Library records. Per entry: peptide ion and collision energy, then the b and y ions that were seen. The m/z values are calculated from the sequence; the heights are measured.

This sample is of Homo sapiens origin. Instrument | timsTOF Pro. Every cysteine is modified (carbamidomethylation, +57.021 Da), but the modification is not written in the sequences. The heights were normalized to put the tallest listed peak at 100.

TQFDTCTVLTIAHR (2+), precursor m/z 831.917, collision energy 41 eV
230.114   47.9 [b(2)]
377.182   24.5 [b(3)]
383.215   85.4 [y(3)]
492.209   26.6 [b(4)]
496.299   35.4 [y(4)]
593.257   30.7 [b(5)]
597.347   100.0 [y(5)]
710.431   92.2 [y(6)]
809.499   36.5 [y(7)]
854.335   61.5 [b(7)]
910.547   44.8 [y(8)]
953.403   35.4 [b(8)]
1066.487   22.9 [b(9)]
1070.578   26.6 [y(9)]
1171.625   55.7 [y(10)]
1286.652   10.4 [y(11)]
1433.721   15.1 [y(12)]

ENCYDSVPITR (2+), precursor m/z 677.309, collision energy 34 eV
244.093   13.0 [b(2)]
389.251   28.3 [y(3)]
404.123   28.0 [b(3)]
486.303   100.0 [y(4)]
585.372   28.3 [y(5)]
672.404   39.7 [y(6)]
787.431   30.3 [y(7)]
868.314   19.0 [b(7)]
950.494   40.0 [y(8)]
1110.525   8.3 [y(9)]

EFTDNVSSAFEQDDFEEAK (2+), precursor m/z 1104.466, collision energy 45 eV
607.236   42.2 [b(5)]
623.304   76.1 [y(5)]
706.304   100.0 [b(6)]
738.330   52.3 [y(6)]
853.357   38.5 [y(7)]
880.368   67.9 [b(8)]
981.416   61.5 [y(8)]
1110.459   62.4 [y(9)]
1415.596   39.5 [y(12)]
1502.628   63.3 [y(13)]

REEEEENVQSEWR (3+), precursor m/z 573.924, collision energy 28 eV
361.198   52.5 [y(2)]
402.704   60.7 [y(6)^2]
490.241   32.4 [y(3)]
508.220   42.0 [b(8)^2]
544.236   6.4 [b(4)]
577.273   59.8 [y(4)]
673.279   43.8 [b(5)]
705.331   94.5 [y(5)]
802.321   21.0 [b(6)]
804.400   35.6 [y(6)]
916.364   100.0 [b(7)]
918.443   28.8 [y(7)]
1015.433   36.5 [b(8)]

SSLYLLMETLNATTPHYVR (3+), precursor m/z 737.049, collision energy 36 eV
274.187   32.1 [y(2)]
288.155   61.2 [b(3)]
437.251   64.8 [y(3)]
451.219   49.1 [b(4)]
472.751   66.1 [y(8)^2]
564.303   36.4 [b(5)]
574.310   81.2 [y(4)]
636.838   60.0 [y(11)^2]
671.362   100.0 [y(5)]
677.387   40.6 [b(6)]
701.360   49.1 [y(12)^2]
766.880   58.2 [y(13)^2]
772.410   49.7 [y(6)]
808.427   32.1 [b(7)]
823.422   46.1 [y(14)^2]
873.458   49.7 [y(7)]
879.964   99.4 [y(15)^2]
944.495   23.6 [y(8)]
961.496   57.6 [y(16)^2]
1058.538   74.6 [y(9)]
1171.622   37.6 [y(10)]
1272.670   22.4 [y(11)]
1401.712   50.9 [y(12)]
1532.753   26.7 [y(13)]

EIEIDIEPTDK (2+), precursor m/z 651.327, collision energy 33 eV
262.140   77.3 [y(2)]
363.187   88.7 [y(3)]
372.177   100.0 [b(3)]
460.240   34.0 [y(4)]
589.283   73.6 [y(5)]
600.288   70.8 [b(5)]
702.367   8.5 [y(6)]
713.372   51.9 [b(6)]
817.394   84.9 [y(7)]
930.478   57.6 [y(8)]
1059.521   78.3 [y(9)]

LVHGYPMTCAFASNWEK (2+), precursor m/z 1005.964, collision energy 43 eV
350.219   64.5 [b(3)]
407.240   55.0 [b(4)]
462.235   58.4 [y(3)]
570.303   100.0 [b(5)]
576.278   48.3 [y(4)]
663.310   67.1 [y(5)]
734.347   41.6 [y(6)]
798.397   6.0 [b(7)]
881.415   36.9 [y(7)]
899.444   26.9 [b(8)]
1112.483   46.3 [y(9)]
1213.531   40.3 [y(10)]
1441.624   18.1 [y(12)]

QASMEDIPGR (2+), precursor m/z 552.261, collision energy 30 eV
287.135   19.4 [b(3)]
329.193   23.3 [y(3)]
442.277   18.6 [y(4)]
557.304   59.0 [y(5)]
662.245   17.7 [b(6)]
686.347   71.2 [y(6)]
775.329   24.4 [b(7)]
817.387   15.5 [y(7)]
904.419   100.0 [y(8)]
975.456   27.4 [y(9)]

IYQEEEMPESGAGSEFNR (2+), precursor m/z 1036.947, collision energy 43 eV
405.213   100.0 [b(3)]
436.230   93.4 [y(3)]
534.256   51.2 [b(4)]
652.305   48.8 [y(5)]
663.298   53.7 [b(5)]
792.341   74.4 [b(6)]
837.385   53.7 [y(8)]
923.382   83.4 [b(7)]
1150.512   24.8 [y(11)]
1236.509   35.5 [b(10)]
1410.595   49.6 [y(13)]

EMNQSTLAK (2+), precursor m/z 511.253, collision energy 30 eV
331.234   84.5 [y(3)]
432.282   78.6 [y(4)]
503.192   75.0 [b(4)]
519.314   100.0 [y(5)]
647.372   88.1 [y(6)]
761.415   94.0 [y(7)]
892.456   83.3 [y(8)]

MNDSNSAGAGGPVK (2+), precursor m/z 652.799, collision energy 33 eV
343.234   58.9 [y(3)]
361.118   69.0 [b(3)]
400.255   76.8 [y(4)]
457.277   79.8 [y(5)]
585.336   100.0 [y(7)]
649.225   34.9 [b(6)]
656.373   53.5 [y(8)]
743.405   81.4 [y(9)]
857.448   40.3 [y(10)]
944.480   65.1 [y(11)]
1059.506   63.6 [y(12)]
1173.549   80.6 [y(13)]

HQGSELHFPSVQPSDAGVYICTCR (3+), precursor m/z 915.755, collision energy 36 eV
266.125   72.1 [b(2)]
395.186   83.1 [b(7)^2]
410.178   45.9 [b(4)]
517.246   67.8 [b(9)^2]
560.762   59.6 [b(10)^2]
596.228   34.4 [y(4)]
610.296   57.4 [b(11)^2]
652.305   69.9 [b(6)]
674.326   100.0 [b(12)^2]
699.811   60.1 [y(12)^2]
709.312   33.3 [y(5)]
763.840   54.1 [y(13)^2]
789.364   47.5 [b(7)]
823.882   48.1 [b(15)^2]
859.400   43.2 [b(16)^2]
872.375   26.2 [y(6)]
905.417   68.3 [y(16)^2]
936.432   39.4 [b(8)]
937.445   39.4 [b(18)^2]
971.444   45.4 [y(7)]
978.951   61.2 [y(17)^2]
1018.977   55.8 [b(19)^2]
1028.465   44.3 [y(8)]
1075.519   61.2 [b(20)^2]
1099.502   53.0 [y(9)]
1214.529   14.8 [y(10)]
1240.570   4.9 [y(22)^2]
1304.600   43.7 [y(23)^2]
1347.644   24.6 [b(12)]
1398.614   21.3 [y(12)]

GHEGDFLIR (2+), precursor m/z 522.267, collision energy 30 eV
324.130   36.3 [b(3)]
401.287   30.7 [y(3)]
496.179   29.8 [b(5)]
548.355   59.5 [y(4)]
663.382   24.6 [y(5)]
720.404   40.0 [y(6)]
849.446   100.0 [y(7)]

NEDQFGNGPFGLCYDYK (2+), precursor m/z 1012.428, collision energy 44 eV
244.093   100.0 [b(2)]
310.176   45.6 [y(2)]
359.120   58.4 [b(3)]
425.203   30.2 [y(3)]
487.178   31.1 [b(4)]
588.266   66.9 [y(4)]
634.247   68.2 [b(5)]
691.268   30.2 [b(6)]
748.297   66.9 [y(5)]
805.311   30.6 [b(7)]
861.381   13.7 [y(6)]
862.333   31.1 [b(8)]
918.403   48.0 [y(7)]
959.385   36.7 [b(9)]
1106.454   21.0 [b(10)]
1162.524   29.8 [y(9)]
1163.475   27.4 [b(11)]
1219.545   78.6 [y(10)]
1333.588   31.9 [y(11)]
1390.610   53.2 [y(12)]
1537.678   19.0 [y(13)]
1665.737   28.2 [y(14)]